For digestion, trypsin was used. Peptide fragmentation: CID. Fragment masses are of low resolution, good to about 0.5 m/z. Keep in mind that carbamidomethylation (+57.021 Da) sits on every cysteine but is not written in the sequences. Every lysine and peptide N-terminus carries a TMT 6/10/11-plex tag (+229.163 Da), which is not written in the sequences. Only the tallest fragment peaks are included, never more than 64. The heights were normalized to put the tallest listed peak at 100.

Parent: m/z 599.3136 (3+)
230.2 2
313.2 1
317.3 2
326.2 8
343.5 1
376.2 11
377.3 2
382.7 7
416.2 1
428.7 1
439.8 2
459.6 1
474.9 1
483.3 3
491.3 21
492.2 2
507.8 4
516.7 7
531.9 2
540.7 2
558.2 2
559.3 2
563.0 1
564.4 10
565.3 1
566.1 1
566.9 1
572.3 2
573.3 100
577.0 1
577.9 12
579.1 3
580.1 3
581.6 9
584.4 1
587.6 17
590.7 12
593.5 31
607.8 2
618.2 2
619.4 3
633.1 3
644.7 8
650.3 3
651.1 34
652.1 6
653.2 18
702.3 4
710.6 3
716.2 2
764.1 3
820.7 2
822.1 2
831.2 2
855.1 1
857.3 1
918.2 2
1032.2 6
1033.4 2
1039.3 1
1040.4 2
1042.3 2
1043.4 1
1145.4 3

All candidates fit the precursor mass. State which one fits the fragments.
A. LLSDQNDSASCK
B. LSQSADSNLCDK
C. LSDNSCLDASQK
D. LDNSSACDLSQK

Answer: B

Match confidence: almost certain
Peak labels:
| m/z | ion |
|---|---|
| 573.3 | b(9)++ |
| 651.1 | y(3) |
| 593.5 | parent-H2O+++ |
| 491.3 | y(2) |
| 653.2 | b(10)++ |
| 376.2 | y(1) |
| 564.4 | b(9)-H2O++ |
| 644.7 | b(10)-H2O++ or b(10)-NH3++ |
| 326.2 | y(3)++ |
| 382.7 | y(4)++ |
| 516.7 | b(8)++ |
| 652.1 | y(3) M+1 |
| 1032.2 | b(8) |
| 507.8 | b(8)-H2O++ |
| 764.1 | y(4) |
| 1145.4 | b(9) |
| 710.6 | b(11)++ |
| 633.1 | y(3)-H2O |
| 483.3 | y(6)++ |
| 831.2 | b(6) |
| 716.2 | b(5) |
| 540.7 | y(7)++ |
| 1033.4 | b(8) M+1 |
| 918.2 | b(7) |
| 377.3 | y(1) M+1 |
| 558.2 | b(3) |
| 492.2 | y(2) M+1 |